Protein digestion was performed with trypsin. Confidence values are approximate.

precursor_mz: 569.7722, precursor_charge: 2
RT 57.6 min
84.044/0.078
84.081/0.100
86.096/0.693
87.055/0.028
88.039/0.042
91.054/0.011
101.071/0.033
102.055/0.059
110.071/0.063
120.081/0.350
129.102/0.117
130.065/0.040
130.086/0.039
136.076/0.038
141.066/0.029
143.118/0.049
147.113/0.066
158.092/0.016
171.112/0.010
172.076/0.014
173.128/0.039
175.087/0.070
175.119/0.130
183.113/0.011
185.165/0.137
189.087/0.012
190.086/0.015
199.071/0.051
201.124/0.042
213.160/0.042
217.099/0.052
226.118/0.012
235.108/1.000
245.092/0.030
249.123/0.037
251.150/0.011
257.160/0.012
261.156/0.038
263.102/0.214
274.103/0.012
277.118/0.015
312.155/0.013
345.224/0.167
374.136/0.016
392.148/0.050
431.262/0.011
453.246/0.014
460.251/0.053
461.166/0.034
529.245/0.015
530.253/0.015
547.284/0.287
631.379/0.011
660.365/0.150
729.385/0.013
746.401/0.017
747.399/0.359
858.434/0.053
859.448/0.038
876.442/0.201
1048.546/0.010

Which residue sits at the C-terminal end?
R, arginine.

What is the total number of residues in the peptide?
10 residues long.

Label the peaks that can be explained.
175.119: y1+
345.224: y3+
460.251: y4+
547.284: y5+
660.365: y6+
747.399: y7+
876.442: y8+
263.102: b2+
392.148: b3+
158.092: y1-NH3+
257.160: y2-NH3+
530.253: y5-NH3+
729.385: y7-H2O+
858.434: y8-H2O+
245.092: b2-H2O+
374.136: b3-H2O+
461.166: b4-H2O+
88.039: a1+
235.108: a2+
143.118: internal AV-CO
171.112: internal AV
173.128: internal SL-CO
183.113: internal SL-H2O
201.124: internal SL
249.123: internal FE-CO
274.103: internal SDA
277.118: internal FE
84.044: E-H2O immonium
86.096: L/I immonium
102.055: E immonium
120.081: F immonium

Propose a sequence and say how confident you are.
DFESLSDAVR (99%)

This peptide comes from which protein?
Glucokinase (glk, O25731, Helicobacter pylori), residues 40 to 49.

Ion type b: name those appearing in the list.
b2 and b3.